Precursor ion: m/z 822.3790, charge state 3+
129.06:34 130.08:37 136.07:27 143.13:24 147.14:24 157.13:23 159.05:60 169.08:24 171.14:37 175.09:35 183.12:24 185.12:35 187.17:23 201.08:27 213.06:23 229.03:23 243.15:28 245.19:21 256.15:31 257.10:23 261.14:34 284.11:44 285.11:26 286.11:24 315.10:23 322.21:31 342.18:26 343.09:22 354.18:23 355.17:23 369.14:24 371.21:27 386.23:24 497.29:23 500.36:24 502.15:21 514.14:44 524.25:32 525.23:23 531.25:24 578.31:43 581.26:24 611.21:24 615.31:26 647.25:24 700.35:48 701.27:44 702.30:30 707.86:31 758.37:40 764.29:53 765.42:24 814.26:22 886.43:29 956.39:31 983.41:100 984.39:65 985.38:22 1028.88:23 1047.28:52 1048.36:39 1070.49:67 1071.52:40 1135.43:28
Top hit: unassigned

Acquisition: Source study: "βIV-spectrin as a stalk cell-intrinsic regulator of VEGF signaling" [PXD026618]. Biological source: Mus musculus. The instrument in this experiment was Orbitrap Fusion Lumos. Low-resolution MS/MS; allow 0.5 m/z on fragment masses.